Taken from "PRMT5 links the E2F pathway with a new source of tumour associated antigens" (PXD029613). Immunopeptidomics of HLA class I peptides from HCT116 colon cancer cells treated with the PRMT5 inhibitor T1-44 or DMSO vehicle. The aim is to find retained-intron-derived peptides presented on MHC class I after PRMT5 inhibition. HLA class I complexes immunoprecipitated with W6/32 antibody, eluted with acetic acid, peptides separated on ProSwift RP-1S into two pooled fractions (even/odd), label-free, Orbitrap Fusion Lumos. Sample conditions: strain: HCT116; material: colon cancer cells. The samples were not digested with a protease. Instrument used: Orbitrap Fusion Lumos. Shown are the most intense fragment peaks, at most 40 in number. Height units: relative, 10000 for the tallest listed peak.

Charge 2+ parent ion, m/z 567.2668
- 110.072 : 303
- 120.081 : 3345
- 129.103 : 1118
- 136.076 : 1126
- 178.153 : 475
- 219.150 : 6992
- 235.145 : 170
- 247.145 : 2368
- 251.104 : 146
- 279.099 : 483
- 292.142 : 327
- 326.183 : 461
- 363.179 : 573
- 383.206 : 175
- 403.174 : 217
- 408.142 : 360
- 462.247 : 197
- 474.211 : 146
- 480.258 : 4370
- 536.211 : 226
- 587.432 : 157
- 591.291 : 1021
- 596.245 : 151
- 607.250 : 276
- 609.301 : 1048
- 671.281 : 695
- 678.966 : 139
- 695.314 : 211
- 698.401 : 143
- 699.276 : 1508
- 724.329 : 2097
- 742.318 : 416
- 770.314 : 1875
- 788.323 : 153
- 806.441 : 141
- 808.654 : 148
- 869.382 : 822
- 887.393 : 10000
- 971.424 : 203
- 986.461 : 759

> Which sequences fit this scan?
{"FVYDEPGHAV": 0.99}

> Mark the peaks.
mz,ion
887.393,y8
219.150,a2
480.258,y5
120.081,imm(F)
247.145,b2
724.329,y7
136.076,imm(Y)
609.301,y6
591.291,y6-18
869.382,y8-18
986.461,y9
363.179,int PGHA
279.099,int YD
326.183,y3
408.142,int YDE
292.142,int PGH
110.072,imm(H)
383.206,y4
251.104,int YD-28

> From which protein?
Myoferlin (MYOF, Q9NZM1), residues 286 to 295.

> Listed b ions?
b2.

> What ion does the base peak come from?
m/z 887.393: y8, the last 8 residues (YDEPGHAV), charge 1+.

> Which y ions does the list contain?
y3, y4, y5, y6, y7, y8 and y9.